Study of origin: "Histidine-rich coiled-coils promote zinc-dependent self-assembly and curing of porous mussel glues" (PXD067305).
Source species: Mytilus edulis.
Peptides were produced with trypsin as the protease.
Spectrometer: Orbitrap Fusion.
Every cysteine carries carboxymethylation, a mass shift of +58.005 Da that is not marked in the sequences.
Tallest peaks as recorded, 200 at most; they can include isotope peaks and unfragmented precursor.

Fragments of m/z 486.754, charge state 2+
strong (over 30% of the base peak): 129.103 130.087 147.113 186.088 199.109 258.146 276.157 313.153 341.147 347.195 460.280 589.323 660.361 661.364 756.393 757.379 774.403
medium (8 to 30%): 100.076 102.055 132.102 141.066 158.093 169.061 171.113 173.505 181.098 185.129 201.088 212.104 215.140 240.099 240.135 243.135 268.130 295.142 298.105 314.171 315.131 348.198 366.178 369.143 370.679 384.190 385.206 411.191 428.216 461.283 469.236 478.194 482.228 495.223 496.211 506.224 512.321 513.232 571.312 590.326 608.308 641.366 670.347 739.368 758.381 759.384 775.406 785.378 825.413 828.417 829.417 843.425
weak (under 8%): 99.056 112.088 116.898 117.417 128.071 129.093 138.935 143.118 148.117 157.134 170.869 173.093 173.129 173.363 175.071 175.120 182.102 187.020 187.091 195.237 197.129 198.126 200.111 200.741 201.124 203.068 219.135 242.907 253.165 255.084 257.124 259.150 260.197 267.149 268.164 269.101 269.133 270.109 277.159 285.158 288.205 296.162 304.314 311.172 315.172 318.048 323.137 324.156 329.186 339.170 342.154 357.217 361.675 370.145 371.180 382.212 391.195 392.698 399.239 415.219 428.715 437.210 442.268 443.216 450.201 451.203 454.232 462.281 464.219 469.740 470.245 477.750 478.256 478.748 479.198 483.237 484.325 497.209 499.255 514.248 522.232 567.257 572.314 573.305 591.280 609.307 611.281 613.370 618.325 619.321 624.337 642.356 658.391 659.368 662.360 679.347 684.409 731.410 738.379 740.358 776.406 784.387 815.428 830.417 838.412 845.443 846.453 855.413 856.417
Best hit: (fo)-VANAELAEK
ID confidence: very likely
PTMs: formylation on the N-terminus
Molecular formula: C41H69N11O16
Calculated monoisotopic mass: 971.4924 Da
Share of listed intensity explained: 68%
Cleavages seen: 8 of 8
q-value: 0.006
Protein match: Paramyosin (MEDL_24660, A0A8S3RM96)
Organism: Mytilus edulis
Stretches of unproven order: none
Fragment matches:
100.076 → a1
102.055 → immonium E
128.071 → b1
129.103 → y1-H2O
130.087 → y1-NH3
147.113 → y1
148.117 → y1 M+1
157.134 → internal LA-CO
158.093 → internal AN-CO
171.113 → a2
173.093 → internal AE-CO
181.098 → b2-H2O
182.102 → b2-H2O M+1
185.129 → internal LA
186.088 → internal AN
187.091 → internal AN M+1
199.109 → b2
200.111 → b2 M+1
201.088 → internal AE
215.140 → internal EL-CO
243.135 → internal EL
257.124 → internal ANA
258.146 → y2-H2O
259.150 → y2-H2O M+1
276.157 → y2
277.159 → y2 M+1
285.158 → a3
295.142 → b3-H2O
296.162 → internal AEL-H2O
313.153 → b3
314.171 → internal AEL
315.131 → internal NAE
315.172 → internal AEL M+1
329.186 → y3-H2O
347.195 → y3
348.198 → y3 M+1
366.178 → b4-H2O
384.190 → b4
428.216 → internal NAEL
442.268 → y4-H2O
443.216 → internal ELAE
460.280 → y4
461.283 → y4 M+1
477.750 → prec-H2O++
478.256 → prec-H2O++ M+1
495.223 → b5-H2O
496.211 → b5-NH3
513.232 → b5
571.312 → y5-H2O
572.314 → y5-H2O M+1
589.323 → y5
590.326 → y5 M+1
608.308 → b6-H2O
609.307 → b6-H2O M+1
642.356 → y6-H2O
660.361 → y6
661.364 → y6 M+1
679.347 → b7-H2O
756.393 → y7-H2O
757.379 → y7-NH3
758.381 → y7-NH3 M+1
759.384 → y7-NH3 M+2
774.403 → y7
775.406 → y7 M+1
776.406 → y7 M+2
828.417 → y8-NH3
829.417 → y8-NH3 M+1
830.417 → y8-NH3 M+2
845.443 → y8
846.453 → y8 M+1